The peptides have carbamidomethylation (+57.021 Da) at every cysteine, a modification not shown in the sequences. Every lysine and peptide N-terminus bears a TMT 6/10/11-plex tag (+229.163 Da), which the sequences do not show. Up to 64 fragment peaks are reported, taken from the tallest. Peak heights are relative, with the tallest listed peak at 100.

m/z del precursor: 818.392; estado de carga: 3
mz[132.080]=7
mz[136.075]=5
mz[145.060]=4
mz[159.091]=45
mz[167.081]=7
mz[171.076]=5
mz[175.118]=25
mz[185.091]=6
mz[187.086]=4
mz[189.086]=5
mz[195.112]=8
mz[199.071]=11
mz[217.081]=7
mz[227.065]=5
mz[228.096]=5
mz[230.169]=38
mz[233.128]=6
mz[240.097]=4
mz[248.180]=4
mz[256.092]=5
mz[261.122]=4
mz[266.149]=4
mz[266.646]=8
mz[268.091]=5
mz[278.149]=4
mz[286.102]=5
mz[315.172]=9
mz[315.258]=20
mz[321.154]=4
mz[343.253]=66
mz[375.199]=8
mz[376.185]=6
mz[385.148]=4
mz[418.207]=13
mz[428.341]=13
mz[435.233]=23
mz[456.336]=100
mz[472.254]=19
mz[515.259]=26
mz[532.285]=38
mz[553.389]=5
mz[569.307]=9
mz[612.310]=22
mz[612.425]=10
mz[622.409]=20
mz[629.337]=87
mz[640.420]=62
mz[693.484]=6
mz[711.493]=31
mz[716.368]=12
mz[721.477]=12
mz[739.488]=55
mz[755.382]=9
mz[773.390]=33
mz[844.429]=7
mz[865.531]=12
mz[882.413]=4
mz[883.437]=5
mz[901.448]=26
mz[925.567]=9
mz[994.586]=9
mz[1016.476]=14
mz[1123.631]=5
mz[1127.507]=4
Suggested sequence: LLPSVWS[Phospho]ESEDGAGSPPPYR
Estimated confidence: 65%
Also possible: LLPSVWSES[Phospho]EDGAGSPPPYR, probability 30%
The peaks do not settle the modification site.
Source protein: Methyl-CpG-binding domain protein 1 (MBD1, Q9UIS9)
Protein positions: 385-404
Measured neutral mass: 2452.154 Da
Identified fragments for the leading candidate: immonium Y 136.075, GS internal 145.060, immonium W 159.091, PS-H2O internal 167.081, y1 175.118, PS internal 185.091, ES-CO internal 189.086, PP internal 195.112, ES-H2O internal 199.071, ES internal 217.081, cleaved tag 230.169, PY-CO internal 233.128, PY internal 261.122, y4^2+ 266.646, y5^2+ 315.172, a1 315.258, y2-NH3 321.154, b1 343.253, y3-NH3 418.207, a2 428.341, y3 435.233, b2 456.336, y4-NH3 515.259, y4 532.285, b3 553.389, y5-NH3 612.310, a4 612.425, b4-H2O 622.409, y5 629.337, b4 640.420, a5 711.493, y6 716.368, b5-H2O 721.477, b5 739.488, y7-H2O 755.382, y7 773.390, y8 844.429, y9-H2O 883.437, y9 901.448, b6 925.567, b7-H3PO4 994.586, y10 1016.476, b8-H3PO4 1123.631, y11-H2O 1127.507

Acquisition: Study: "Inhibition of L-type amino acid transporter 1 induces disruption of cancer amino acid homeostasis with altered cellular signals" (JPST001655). The specimen is from Homo sapiens. Sample details: material: biliary tract cancer cells; strain: KKU-100; time: 15 min; extract: Fe(III)-IMAC phosphopeptide enrichment. Proteins were digested with trypsin. Which instrument? Q Exactive.